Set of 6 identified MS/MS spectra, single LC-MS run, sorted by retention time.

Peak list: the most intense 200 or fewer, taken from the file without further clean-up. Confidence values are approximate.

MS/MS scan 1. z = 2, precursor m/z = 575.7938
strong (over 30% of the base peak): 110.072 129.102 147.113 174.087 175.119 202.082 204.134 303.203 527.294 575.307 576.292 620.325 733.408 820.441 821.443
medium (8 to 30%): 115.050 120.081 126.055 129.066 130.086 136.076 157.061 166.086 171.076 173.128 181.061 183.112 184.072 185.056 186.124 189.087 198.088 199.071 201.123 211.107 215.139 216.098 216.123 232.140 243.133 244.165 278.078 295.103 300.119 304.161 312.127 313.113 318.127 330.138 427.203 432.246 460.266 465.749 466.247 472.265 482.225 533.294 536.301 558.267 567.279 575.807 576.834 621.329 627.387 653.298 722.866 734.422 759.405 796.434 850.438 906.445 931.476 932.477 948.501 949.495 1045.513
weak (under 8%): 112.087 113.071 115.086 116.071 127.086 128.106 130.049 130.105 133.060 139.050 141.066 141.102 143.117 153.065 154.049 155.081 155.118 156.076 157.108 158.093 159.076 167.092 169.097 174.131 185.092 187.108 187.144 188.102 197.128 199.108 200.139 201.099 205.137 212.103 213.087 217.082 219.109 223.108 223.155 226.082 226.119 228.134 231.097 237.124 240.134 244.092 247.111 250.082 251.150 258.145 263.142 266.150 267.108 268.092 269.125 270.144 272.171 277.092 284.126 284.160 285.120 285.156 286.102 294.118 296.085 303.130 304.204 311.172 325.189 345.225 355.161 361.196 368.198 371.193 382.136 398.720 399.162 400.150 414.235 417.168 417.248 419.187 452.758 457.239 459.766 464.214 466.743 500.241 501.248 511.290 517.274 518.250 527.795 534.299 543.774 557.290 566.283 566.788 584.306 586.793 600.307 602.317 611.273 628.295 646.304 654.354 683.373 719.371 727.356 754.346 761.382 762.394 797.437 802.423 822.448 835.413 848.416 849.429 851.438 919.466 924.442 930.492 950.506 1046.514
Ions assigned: y1 +K = 147.113; y2 +G = 204.134; y3 +V = 303.203; y4 +E = 432.246; y5 +T = 533.294; y6 +S = 620.325; y7 +L = 733.408; y8 +S = 820.441; y9 +Q = 948.501; b2 +NS = 202.082; b3 +Q = 330.138; y1-H2O = 129.102; y1-NH3 = 130.086; y2-H2O = 186.124; y2-NH3 = 187.108; y4-H2O = 414.235; y5-H2O++ = 258.145; y6-H2O = 602.317; y8-H2O = 802.423; y9-H2O = 930.492; y9-NH3 = 931.476; y9-H2O++ = 465.749; b2-H2O = 184.072; b2-NH3 = 185.056; b3-H2O = 312.127; b3-NH3 = 313.113; b4-H2O = 399.162; b4-NH3 = 400.150; a2 = 174.087; p-H2O++ = 566.283; internal SQS-H2O = 285.120; internal STE-H2O = 300.119; internal SQS = 303.130; internal STE = 318.127; y1-H2O M+1 = 130.105; y2 M+1 = 205.137; y3 M+1 = 304.204; y9-H2O++ M+1 = 466.247; y5 M+1 = 534.299; p-H2O++ M+1 = 566.788; y6 M+1 = 621.329; y8 M+1 = 821.443; y8 M+2 = 822.448; y9-NH3 M+1 = 932.477
Candidate: NSQSLSTEVGK isolated at M+1
Match confidence: 99%
Intensity explained: 40%
Protein match: Ubiquitin carboxyl-terminal hydrolase 37 (USP37, Q86T82)
Location: 963-973

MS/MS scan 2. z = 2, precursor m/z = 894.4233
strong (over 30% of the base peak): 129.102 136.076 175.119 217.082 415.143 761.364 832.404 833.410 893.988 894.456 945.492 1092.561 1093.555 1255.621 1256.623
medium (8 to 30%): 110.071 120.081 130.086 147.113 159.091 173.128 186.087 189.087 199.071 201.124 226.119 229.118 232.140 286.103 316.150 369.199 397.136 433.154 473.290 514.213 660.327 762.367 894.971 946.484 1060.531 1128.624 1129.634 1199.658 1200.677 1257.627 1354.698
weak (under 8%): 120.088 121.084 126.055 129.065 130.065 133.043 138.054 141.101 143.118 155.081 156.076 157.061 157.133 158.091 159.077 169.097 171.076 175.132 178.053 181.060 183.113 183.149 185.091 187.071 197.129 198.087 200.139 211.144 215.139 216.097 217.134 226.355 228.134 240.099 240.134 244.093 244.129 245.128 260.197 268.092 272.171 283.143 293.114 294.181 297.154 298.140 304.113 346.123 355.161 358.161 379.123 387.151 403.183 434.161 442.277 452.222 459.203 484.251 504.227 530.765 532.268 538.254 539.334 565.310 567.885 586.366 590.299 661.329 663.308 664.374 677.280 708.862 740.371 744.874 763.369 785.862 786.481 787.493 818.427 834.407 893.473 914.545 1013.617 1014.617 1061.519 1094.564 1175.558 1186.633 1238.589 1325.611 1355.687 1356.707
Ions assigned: y1 +R = 175.119; y2 +G = 232.140; y3 +H = 369.199; y4 +Y = 532.268; y5 +Q = 660.327; y6 +T = 761.364; y7 +A = 832.404; y8 +L = 945.492; y9 +F = 1092.561; y10 +Y = 1255.621; y11 +V = 1354.698; b2 +ES = 217.082; b3 +S = 304.113; b4 +E = 433.154; y1-NH3 = 158.091; y10-NH3 = 1238.589; b2-H2O = 199.071; b3-H2O = 286.103; b4-H2O = 415.143; b5-H2O = 514.213; b6-H2O = 677.280; a2 = 189.087; internal EV-CO = 201.124; internal EV = 229.118; internal SEV-H2O = 298.140; internal SEV = 316.150; internal SSEV = 403.183; imm(H) = 110.071; imm(F) = 120.081; imm(Y) = 136.076; imm(F) M+1 = 121.084; b4 M+1 = 434.161; y5 M+1 = 661.329; y6 M+1 = 762.367; y6 M+2 = 763.369; y7 M+1 = 833.410; y7 M+2 = 834.407; y10 M+1 = 1256.623; y10 M+2 = 1257.627
Candidate: ESSEVYFLATQYHGR isolated at M+1
Match confidence: 99%
Intensity explained: 52%
Protein match: rRNA methyltransferase 2, mitochondrial (MRM2, Q9UI43)
Location: 226-240

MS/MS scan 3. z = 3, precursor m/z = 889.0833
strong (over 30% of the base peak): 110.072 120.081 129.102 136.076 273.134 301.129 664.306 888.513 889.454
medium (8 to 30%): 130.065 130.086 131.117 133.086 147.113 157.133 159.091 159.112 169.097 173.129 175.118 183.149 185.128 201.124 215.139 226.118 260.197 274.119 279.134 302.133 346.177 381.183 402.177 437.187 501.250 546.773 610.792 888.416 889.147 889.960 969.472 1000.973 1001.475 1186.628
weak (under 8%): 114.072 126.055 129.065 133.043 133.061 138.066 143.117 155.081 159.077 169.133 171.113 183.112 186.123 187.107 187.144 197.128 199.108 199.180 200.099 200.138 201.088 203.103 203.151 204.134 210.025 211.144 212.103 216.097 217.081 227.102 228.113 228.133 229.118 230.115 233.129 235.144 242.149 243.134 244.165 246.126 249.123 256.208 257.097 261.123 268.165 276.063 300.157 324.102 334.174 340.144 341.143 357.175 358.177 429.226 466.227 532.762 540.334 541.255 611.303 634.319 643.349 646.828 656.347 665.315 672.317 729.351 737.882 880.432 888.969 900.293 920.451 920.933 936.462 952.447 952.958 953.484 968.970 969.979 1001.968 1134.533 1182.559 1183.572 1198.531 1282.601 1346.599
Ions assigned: y1 +K = 147.113; y2 +I = 260.197; y9 = 1198.531; y15++ = 952.447; y16++ +P = 1000.973; y19++ +TVY = 1182.559; b2 +HY = 301.129; b3 +T = 402.177; b4 +V = 501.250; b5 +Y = 664.306; b6++ +P = 381.183; b9++ +PPH = 546.773; b10++ +Q = 610.792; y1-H2O = 129.102; y1-NH3 = 130.086; y15-CH4SO++ = 920.451; y16-CH4SO++ = 968.970; a2 = 273.134; internal TV-CO = 173.129; internal TV-H2O = 183.112; internal QV-CO = 200.138; internal TV = 201.124; internal TQ-H2O = 212.103; internal QV = 228.133; internal DI = 229.118; internal TQ = 230.115; internal YP-CO = 233.129; internal FT = 249.123; internal YP = 261.123; internal C[Carbamidomethyl]D = 276.063; internal YPP = 358.177; internal PPPH = 429.226; internal PPPHQV = 656.347; imm(H) = 110.072; imm(F) = 120.081; imm(C(cam)) = 133.043; imm(Y) = 136.076; imm(W) = 159.091; b2 M+1 = 302.133; b5 M+1 = 665.315; y16-CH4SO++ M+1 = 969.472; y16-CH4SO++ M+2 = 969.979; y16++ M+1 = 1001.475; y16++ M+2 = 1001.968
Candidate: HYTVYPPPHQVFTWTQM[Oxidation]C[Carbamidomethyl]DIK isolated at M+1
Match confidence: 98%
Intensity explained: 52%
Protein match: Uracil-DNA glycosylase (UNG, P13051)
Location: 124-144

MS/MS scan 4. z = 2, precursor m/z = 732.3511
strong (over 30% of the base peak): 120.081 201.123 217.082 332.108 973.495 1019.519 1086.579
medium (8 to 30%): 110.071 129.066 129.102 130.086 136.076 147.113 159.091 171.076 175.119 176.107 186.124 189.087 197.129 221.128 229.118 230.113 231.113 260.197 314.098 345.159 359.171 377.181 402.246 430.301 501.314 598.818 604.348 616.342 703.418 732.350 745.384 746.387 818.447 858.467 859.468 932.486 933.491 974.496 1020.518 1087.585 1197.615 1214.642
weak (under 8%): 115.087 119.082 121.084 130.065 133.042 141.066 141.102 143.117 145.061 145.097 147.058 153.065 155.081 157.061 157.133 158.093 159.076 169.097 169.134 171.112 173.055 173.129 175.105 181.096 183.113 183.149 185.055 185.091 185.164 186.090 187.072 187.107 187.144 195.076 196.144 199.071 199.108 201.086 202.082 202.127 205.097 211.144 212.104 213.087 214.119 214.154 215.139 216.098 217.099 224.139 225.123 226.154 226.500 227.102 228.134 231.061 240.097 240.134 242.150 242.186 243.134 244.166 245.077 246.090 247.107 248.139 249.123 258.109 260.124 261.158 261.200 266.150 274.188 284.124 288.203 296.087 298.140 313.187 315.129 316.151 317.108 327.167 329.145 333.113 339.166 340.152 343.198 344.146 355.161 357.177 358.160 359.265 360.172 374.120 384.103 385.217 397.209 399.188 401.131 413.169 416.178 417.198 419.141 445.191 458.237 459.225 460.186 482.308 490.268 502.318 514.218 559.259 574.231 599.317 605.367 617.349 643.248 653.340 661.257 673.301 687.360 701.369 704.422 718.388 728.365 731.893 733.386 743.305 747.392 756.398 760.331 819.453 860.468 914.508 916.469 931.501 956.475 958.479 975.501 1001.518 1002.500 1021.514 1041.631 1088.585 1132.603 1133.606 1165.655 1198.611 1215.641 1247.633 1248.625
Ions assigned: y1 +K = 147.113; y2 +L = 260.197; y3 +V = 359.265; y4 +A = 430.301; y5 +C[Propionamide] = 604.348; y6 +V = 703.418; y7 +D = 818.447; y8 +N = 932.486; y9 +S = 1019.519; y10 +L = 1132.603; y11 +D = 1247.633; b2 +TD = 217.082; b3 +D = 332.108; b4 +L = 445.191; y1-H2O = 129.102; y1-NH3 = 130.086; y2-H2O = 242.186; y8-NH3++ = 458.237; y9-NH3 = 1002.500; b2-H2O = 199.071; b3-H2O = 314.098; b5-H2O = 514.218; a2 = 189.087; a4 = 417.198; internal DLS-H2O = 298.140; internal DLS = 316.151; internal SND = 317.108; internal NDV = 329.145; internal DDL = 344.146; internal VC[Propionamide]A = 345.159; internal SNDV = 416.178; internal DVC[Propionamide]A = 460.186; y2 M+1 = 261.200; b3 M+1 = 333.113; y6 M+1 = 704.422; y7 M+1 = 819.453; y8 M+1 = 933.491; y9 M+1 = 1020.518; y9 M+2 = 1021.514; y10 M+1 = 1133.606
Candidate: TDDLSNDVC[Propionamide]AVLK
Match confidence: 90%
Intensity explained: 32%
Protein match: Serine/threonine-protein kinase N2 (PKN2, Q16513)
Location: 386-398

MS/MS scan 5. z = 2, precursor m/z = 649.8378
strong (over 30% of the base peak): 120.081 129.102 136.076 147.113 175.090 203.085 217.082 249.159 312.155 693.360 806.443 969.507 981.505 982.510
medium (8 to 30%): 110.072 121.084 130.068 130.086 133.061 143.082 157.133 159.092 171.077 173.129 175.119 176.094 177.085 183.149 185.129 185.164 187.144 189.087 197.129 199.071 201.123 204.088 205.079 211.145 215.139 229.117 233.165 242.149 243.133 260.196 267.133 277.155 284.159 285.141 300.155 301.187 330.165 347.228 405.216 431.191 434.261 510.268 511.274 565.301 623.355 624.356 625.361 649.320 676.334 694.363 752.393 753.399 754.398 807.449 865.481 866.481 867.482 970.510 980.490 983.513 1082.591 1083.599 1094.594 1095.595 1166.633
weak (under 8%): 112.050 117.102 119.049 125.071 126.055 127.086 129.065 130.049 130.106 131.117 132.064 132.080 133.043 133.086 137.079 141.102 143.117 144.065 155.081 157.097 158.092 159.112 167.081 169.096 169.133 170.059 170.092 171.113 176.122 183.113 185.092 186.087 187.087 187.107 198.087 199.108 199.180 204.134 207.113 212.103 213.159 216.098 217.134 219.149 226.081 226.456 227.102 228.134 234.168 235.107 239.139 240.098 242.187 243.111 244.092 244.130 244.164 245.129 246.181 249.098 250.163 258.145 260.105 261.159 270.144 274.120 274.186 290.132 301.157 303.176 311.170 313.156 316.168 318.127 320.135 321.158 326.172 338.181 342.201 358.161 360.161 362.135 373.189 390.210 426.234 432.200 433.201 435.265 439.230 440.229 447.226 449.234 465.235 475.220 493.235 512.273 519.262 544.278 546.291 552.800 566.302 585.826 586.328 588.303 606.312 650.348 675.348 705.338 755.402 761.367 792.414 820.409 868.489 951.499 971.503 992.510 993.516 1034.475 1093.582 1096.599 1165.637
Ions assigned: y1 +K = 147.113; y2 +L = 260.196; y3 +S = 347.228; y4 +S = 434.261; y5 +M = 565.301; y6 +Q = 693.360; y7 +L = 806.443; y8 +Y = 969.507; y9 +L = 1082.591; b2 +N[Deamidated]T = 217.082; b3 +L = 330.165; b5 +YL = 606.312; y1-H2O = 129.102; y1-NH3 = 130.086; y2-H2O = 242.187; y6-H2O = 675.348; y6-NH3 = 676.334; y6-H2O++ = 338.181; y8-H2O = 951.499; y10-H2O = 1165.637; b2-H2O = 199.071; b3-H2O = 312.155; b4-H2O = 475.220; b5-H2O = 588.303; a2 = 189.087; internal LQM = 373.189; internal YLQ = 405.216; imm(Y) = 136.076; imm(Y) M+1 = 137.079; b3-H2O M+1 = 313.156; y4 M+1 = 435.265; y5 M+1 = 566.302; y6 M+1 = 694.363; y7 M+1 = 807.449; y8 M+1 = 970.510; y9 M+1 = 1083.599
Candidate: N[Deamidated]TLYLQMSSLK
Match confidence: 98%
Intensity explained: 32%

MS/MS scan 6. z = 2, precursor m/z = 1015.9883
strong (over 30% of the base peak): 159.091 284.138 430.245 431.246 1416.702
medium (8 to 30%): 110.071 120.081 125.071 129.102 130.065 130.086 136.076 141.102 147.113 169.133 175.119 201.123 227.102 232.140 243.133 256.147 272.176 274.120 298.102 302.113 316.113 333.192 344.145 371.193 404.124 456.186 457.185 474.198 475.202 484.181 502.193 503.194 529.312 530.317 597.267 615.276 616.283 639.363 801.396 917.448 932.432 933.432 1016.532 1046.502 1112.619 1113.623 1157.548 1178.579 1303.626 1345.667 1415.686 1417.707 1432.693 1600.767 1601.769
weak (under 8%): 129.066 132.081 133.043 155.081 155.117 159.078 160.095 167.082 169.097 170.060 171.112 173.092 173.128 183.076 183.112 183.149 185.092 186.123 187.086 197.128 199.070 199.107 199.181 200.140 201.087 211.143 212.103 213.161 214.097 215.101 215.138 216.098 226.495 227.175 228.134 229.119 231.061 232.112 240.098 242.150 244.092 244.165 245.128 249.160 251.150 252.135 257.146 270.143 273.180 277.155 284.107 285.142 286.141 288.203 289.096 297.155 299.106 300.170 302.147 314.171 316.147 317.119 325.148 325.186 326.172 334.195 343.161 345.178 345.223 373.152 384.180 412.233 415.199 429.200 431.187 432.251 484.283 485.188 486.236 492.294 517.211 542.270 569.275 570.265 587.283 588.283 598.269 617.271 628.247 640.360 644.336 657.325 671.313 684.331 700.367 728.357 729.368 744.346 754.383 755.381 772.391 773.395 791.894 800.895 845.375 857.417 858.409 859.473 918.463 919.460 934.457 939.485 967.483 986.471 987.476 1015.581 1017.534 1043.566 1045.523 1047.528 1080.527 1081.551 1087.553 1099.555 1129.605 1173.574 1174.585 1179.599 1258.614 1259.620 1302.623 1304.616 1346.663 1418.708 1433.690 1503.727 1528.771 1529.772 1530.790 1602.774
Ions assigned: y1 +K = 147.113; y2 +W = 333.192; y3 +P = 430.245; y4 +V = 529.312; y5 +D = 644.336; y6 +Q = 772.391; y7 +C[Carbamidomethyl] = 932.432; y8 +L = 1045.523; y9 +Q = 1173.574; y9++ = 587.283; y10 +E = 1302.623; y11 +L = 1415.686; y12 +I = 1528.771; b2 +EA = 201.087; b3 +D = 316.113; b4 +W = 502.193; b5 +I = 615.276; b6 +L = 728.357; b7 +E = 857.417; y1-H2O = 129.102; y1-NH3 = 130.086; y3-H2O = 412.233; y6-H2O = 754.383; y6-NH3 = 755.381; b2-H2O = 183.076; b3-H2O = 298.102; b4-H2O = 484.181; b5-H2O = 597.267; b9-H2O = 1080.527; a2 = 173.092; a4 = 474.198; a6 = 700.367; internal QDV = 343.161; internal LEQ = 371.193; internal ADW = 373.152; internal C[Carbamidomethyl]QD = 404.124; internal DWI = 415.199; internal ADWI = 486.236; internal C[Carbamidomethyl]QDV = 503.194; internal LC[Carbamidomethyl]QD = 517.211; imm(C(cam)) = 133.043; imm(W) = 159.091; imm(W) M+1 = 160.095; b3-H2O M+1 = 299.106; b3 M+1 = 317.119; y2 M+1 = 334.195; y3 M+1 = 431.246; y3 M+2 = 432.251; a4 M+1 = 475.202; b4-H2O M+1 = 485.188; y4 M+1 = 530.317; b5-H2O M+1 = 598.269; b5 M+1 = 616.283; y6 M+1 = 773.395; y7 M+1 = 933.432; y9 M+1 = 1174.585; y10 M+1 = 1303.626; y12 M+1 = 1529.772
Candidate: EADWILEQLC[Carbamidomethyl]QDVPWK isolated at M+1
Match confidence: 99%
Intensity explained: 43%
Protein match: Alpha-ketoglutarate-dependent dioxygenase alkB homolog 3 (ALKBH3, Q96Q83)
Location: 101-116

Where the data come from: The sample was sourced from Homo sapiens. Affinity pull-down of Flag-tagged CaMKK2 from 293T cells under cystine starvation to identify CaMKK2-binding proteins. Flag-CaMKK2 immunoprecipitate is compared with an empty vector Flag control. Conditions of this sample: strain: HEK293T; material: cells; genotype: overexpression of Flag-CaMKK2; treatment: pull-down with bait Flag-CaMKK2; extract: anti-Flag immunoprecipitate. The peptides come from proteins digested with trypsin. Which instrument and fragmentation? Q Exactive and HCD.